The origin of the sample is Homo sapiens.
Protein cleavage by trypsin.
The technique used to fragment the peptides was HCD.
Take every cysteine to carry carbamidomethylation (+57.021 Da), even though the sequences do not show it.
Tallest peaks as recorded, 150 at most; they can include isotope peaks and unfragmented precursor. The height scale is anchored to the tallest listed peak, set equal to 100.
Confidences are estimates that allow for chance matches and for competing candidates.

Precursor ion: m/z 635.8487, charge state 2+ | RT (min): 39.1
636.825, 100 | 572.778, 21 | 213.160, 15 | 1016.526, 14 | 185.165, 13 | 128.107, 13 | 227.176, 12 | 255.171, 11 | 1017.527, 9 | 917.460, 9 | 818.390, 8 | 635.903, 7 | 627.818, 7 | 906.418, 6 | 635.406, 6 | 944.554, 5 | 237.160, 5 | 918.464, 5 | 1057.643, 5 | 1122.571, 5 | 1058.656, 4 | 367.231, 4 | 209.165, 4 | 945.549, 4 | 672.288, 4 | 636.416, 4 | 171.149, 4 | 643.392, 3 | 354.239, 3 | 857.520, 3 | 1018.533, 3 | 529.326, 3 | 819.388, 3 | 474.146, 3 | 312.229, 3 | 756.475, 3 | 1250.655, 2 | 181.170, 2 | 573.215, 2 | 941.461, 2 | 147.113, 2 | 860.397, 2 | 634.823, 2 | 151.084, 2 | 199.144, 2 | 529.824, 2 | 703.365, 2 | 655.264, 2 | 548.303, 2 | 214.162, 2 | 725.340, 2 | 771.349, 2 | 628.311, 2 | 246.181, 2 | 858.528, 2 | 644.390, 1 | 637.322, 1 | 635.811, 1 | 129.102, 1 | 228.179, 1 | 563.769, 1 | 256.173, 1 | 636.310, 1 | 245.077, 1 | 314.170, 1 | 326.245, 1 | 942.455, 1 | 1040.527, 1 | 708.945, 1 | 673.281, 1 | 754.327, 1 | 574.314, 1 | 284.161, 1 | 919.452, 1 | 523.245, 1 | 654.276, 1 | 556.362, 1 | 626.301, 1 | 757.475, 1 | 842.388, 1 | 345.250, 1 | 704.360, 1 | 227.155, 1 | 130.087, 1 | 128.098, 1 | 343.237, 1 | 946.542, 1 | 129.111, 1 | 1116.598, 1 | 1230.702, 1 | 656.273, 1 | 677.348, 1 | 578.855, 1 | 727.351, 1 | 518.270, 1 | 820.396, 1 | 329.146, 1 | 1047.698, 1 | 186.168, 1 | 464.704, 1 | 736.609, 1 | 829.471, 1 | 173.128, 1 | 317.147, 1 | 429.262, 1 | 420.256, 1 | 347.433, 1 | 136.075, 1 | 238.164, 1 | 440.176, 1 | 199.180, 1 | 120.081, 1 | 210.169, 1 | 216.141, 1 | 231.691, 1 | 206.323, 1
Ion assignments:
- y1, 147.113
- y2, 246.181
- y3, 345.250
- y6, 703.365
- y7, 818.390
- y8, 917.460
- y9, 1016.526
- b2, 255.171
- b3, 354.239
- y1-H2O, 129.102
- y1-NH3, 130.087
- b2-H2O, 237.160
- a1, 128.107
- a2, 227.176
- a3, 326.245
- internal-VVD, 314.170
- internal-NDV, 329.146
- internal-DEND, 474.146
- a1+i, 129.111
- a2+i, 228.179
- b2-H2O+i, 238.164
- b2+i, 256.173
- y7+i, 819.388
- y7+2i, 820.396
- y8+i, 918.464
- y9+i, 1017.527
- y9+2i, 1018.533
Shortlist: {"[Acetyl]-LVVVDENDVVK": 0.99}
PTMs: acetylation on the N-terminus; Calculated monoisotopic mass: 1269.6816 Da; Precursor error: +1.0 ppm; Share of listed intensity explained: 27%; Cleavages seen: 7 of 10; Protein: 5'-AMP-activated protein kinase subunit gamma-1 (PRKAG1, P54619); Protein positions: 300-310; Measured neutral mass: 1269.683 Da; Order not shown by the fragments: L1-V2, E6-D8